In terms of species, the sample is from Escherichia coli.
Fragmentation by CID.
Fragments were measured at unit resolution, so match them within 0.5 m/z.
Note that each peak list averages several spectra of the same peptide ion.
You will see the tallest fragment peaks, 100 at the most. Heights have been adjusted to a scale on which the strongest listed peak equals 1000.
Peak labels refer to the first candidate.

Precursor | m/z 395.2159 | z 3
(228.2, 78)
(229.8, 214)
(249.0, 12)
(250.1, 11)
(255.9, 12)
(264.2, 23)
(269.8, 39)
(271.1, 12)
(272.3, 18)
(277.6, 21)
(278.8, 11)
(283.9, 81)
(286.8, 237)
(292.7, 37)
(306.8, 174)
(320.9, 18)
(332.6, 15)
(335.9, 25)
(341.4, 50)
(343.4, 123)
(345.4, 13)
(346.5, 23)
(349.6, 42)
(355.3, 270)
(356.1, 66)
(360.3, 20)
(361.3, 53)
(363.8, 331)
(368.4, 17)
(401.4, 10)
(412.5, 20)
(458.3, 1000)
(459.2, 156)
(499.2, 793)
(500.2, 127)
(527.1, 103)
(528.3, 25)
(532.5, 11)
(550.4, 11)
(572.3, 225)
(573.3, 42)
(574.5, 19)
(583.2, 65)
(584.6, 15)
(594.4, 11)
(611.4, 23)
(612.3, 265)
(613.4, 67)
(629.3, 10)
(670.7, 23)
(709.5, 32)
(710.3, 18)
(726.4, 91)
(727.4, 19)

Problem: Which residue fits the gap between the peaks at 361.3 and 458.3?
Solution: The difference is 97.0, which corresponds to proline (P), residue mass 97.1.

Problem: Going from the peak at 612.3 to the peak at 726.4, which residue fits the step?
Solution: The residue mass of asparagine (N) is 114.0, which matches the gap of 114.1.

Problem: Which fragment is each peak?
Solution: 361.3 y2, 458.3 y3, 229.8 y3 2+, 572.3 y4, 286.8 y4 2+, 343.4 y5 2+, 499.2 b5, 612.3 b6, 306.8 b6 2+, 726.4 b7, 363.8 b7 2+, 459.2 y3 13C, 500.2 b5 13C, 573.3 y4 13C, 613.4 b6 13C, 727.4 b7 13C

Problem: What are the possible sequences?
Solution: RGGLDINPWR
Conf.: 99%
Alternative assignments: -

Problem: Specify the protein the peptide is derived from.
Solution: NADPH-dependent 7-cyano-7-deazaguanine reductase (queF, Q46920), residues 258 to 267.

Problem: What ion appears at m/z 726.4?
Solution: The identity of the m/z 726.4 peak is b7: the first 7 residues (RGGLDIN), charge 1+.

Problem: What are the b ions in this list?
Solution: b5, b6 and b7.

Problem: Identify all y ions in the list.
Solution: y2, y3, y4 and y5.